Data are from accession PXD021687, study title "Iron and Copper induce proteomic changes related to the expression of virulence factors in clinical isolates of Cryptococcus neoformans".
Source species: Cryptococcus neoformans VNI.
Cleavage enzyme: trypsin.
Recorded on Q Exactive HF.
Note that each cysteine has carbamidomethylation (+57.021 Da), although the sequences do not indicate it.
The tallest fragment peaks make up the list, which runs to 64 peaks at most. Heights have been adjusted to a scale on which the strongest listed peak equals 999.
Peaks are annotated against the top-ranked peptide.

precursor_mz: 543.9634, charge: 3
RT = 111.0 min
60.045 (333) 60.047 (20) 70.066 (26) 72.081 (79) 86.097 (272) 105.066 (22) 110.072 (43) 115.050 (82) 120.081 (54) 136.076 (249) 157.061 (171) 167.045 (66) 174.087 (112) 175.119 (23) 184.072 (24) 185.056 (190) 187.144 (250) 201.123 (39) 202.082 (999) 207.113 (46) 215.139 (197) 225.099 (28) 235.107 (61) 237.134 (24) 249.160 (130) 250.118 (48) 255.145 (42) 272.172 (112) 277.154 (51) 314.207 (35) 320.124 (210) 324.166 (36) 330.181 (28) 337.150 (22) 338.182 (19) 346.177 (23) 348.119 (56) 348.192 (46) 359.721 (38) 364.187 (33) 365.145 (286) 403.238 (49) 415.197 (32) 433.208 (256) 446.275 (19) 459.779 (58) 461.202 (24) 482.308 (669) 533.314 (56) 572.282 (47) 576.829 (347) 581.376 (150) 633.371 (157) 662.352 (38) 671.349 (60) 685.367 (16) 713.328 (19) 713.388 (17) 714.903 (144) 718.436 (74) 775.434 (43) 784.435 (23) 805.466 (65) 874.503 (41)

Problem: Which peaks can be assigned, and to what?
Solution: 175.12 is y1; 272.17 is y2; 482.31 is y4; 581.38 is y5; 718.44 is y6; 359.72 is y6 2+; 805.47 is y7; 403.24 is y7 2+; 459.78 is y8 2+; 533.31 is y9 2+; 576.83 is y10 2+; 633.37 is y11 2+; 714.90 is y12 2+; 202.08 is b2; 365.15 is b3; 255.15 is y2-NH3; 184.07 is b2-H2O; 185.06 is b2-NH3; 348.12 is b3-NH3; 461.20 is b4-NH3; 671.35 is b12-NH3 2+; 60.05 is a1; 174.09 is a2; 337.15 is a3; 201.12 is internal-LS; 207.11 is internal-SF-CO; 225.10 is internal-SH; 235.11 is internal-SF; 237.13 is internal-HV; 249.16 is internal-YL-CO; 277.15 is internal-YL; 324.17 is internal-SHV; 330.18 is internal-LSF-H2O; 338.18 is internal-LSH; 346.18 is internal-YLS-H2O; 348.19 is internal-LSF; 364.19 is internal-YLS; 70.07 is immonium P; 72.08 is immonium V; 86.10 is immonium L/I; 110.07 is immonium H; 120.08 is immonium F; 136.08 is immonium Y

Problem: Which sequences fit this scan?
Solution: SNYLSFLSHVPIPR, 0.99

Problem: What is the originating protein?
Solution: 6-phosphogluconolactonase (CNAG_01216, J9VKE5), residues 90 to 103.

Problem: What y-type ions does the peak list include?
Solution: y1, y2, y4, y5, y6, y7, y8, y9, y10, y11 and y12.

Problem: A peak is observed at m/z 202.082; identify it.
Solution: The signal at m/z 202.082 is annotated b2: the first 2 residues (SN), charge 1+.